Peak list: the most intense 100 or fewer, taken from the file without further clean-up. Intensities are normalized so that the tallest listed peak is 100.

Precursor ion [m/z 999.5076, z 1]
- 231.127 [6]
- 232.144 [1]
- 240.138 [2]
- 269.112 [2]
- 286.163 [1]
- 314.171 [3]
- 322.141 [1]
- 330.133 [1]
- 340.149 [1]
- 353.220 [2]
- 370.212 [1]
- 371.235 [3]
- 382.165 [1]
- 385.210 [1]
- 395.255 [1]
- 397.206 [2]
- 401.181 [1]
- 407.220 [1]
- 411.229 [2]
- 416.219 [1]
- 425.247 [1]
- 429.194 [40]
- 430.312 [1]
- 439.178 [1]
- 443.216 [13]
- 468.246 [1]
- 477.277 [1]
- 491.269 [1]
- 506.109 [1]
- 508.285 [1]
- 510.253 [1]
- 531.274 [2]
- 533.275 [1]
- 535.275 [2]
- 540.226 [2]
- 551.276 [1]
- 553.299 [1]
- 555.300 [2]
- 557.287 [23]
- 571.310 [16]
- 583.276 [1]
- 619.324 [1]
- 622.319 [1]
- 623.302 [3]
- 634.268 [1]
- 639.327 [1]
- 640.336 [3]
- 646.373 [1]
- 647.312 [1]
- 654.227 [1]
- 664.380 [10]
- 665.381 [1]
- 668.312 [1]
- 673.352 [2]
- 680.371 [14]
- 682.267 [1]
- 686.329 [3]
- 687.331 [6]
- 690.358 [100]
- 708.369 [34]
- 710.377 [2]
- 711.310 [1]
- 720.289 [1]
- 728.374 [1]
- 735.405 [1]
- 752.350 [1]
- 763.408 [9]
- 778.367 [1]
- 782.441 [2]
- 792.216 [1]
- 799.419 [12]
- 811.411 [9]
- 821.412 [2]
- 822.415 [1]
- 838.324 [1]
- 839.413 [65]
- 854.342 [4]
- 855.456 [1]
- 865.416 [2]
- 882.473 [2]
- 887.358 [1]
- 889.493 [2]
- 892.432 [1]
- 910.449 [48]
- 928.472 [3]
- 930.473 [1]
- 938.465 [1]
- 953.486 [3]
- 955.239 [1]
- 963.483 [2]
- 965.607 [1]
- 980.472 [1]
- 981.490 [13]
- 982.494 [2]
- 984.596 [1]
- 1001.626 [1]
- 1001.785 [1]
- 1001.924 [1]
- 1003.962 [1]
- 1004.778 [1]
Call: AELEKHMAA 99%
Modified residues: none
Formula: C42H70N12O14S
Calculated mass: 998.4855 Da
Cleavages seen: 8 of 8
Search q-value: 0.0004
Source protein: Ribosome-binding protein 1 (RRBP1, Q9P2E9)
Species: Homo sapiens
Observed mass: 998.500 Da
Fragment annotation: 690.358 = b6-H2O, 839.413 = b7, 910.449 = b8, 429.194 = y4, 708.369 = b6, 557.287 = y5, 571.310 = b5, 680.371 = a6, 443.216 = b4, 981.490 = prec-H2O, 799.419 = y7, 811.411 = a7, 686.329 = y6, 371.235 = internal LEK, 314.171 = b3, 928.472 = y8, 353.220 = internal LEK-H2O, 269.112 = internal HM, 397.206 = internal KHM, 821.412 = b7-H2O, 982.494 = prec-H2O iso1, 468.246 = internal KHMA, 340.149 = internal HMA, 892.432 = b8-H2O, 553.299 = b5-H2O, 668.312 = y6-H2O, 822.415 = b7-H2O iso1, 508.285 = internal LEKH

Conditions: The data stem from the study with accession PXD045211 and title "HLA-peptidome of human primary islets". The sample analysed here came from Homo sapiens. Conditions of this sample: material: pancreatic islets; clinical group: non-diabetic donor; treatment: none (untreated); extract: HLA class I-bound peptides (W6/32 immunoprecipitation). Which protease was used? None; the peptides were measured undigested. Instrument | timsTOF SCP.